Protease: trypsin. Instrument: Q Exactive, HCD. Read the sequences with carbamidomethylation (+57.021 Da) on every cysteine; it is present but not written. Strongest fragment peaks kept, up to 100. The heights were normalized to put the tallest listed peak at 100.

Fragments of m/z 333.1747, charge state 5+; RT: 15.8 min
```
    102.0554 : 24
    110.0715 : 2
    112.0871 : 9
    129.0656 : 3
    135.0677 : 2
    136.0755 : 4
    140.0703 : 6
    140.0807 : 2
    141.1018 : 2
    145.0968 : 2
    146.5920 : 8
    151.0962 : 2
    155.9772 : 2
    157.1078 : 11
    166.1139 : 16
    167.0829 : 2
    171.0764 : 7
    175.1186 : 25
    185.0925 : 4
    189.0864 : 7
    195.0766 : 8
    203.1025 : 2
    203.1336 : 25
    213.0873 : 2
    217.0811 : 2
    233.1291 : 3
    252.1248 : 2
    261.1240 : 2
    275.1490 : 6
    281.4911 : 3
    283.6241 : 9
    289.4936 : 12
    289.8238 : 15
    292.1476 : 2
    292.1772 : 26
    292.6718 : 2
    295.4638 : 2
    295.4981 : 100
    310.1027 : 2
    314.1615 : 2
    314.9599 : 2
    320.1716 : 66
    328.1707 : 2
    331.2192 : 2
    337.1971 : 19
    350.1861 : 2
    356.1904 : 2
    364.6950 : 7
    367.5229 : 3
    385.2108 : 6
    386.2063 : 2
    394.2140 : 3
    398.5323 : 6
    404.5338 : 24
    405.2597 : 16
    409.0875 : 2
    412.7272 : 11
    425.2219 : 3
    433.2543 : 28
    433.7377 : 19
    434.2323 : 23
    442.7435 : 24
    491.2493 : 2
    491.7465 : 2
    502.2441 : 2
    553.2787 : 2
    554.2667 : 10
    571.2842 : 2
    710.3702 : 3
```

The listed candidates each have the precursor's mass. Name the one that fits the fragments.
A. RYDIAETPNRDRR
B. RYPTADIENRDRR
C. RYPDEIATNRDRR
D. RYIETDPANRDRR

The answer is RYIETDPANRDRR, option D. How many b and y ions match? 4 for A, 4 for B, 4 for C and 9 for D.

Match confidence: 85%
Annotated peaks: 175.1186 y1, 331.2192 y2, 166.1139 y2²⁺, 394.2140 y6²⁺, 442.7435 y7²⁺, 295.4981 y7³⁺, 367.5229 y9³⁺, 320.1716 b2, 433.2543 b3, 157.1078 y1-H2O, 292.6718 y4-H2O²⁺, 350.1861 y5-NH3²⁺, 385.2108 y6-H2O²⁺, 433.7377 y7-H2O²⁺, 434.2323 y7-NH3²⁺, 491.2493 y8-H2O²⁺, 491.7465 y8-NH3²⁺, 292.1772 a2, 405.2597 a3, 185.0925 internal-DP-CO, 189.0864 internal-TD-CO, 213.0873 internal-DP, 217.0811 internal-TD, 554.2667 internal-PANRD, 710.3702 internal-PANRDR, 102.0554 imm E, 112.0871 imm R-NH3, 136.0755 imm Y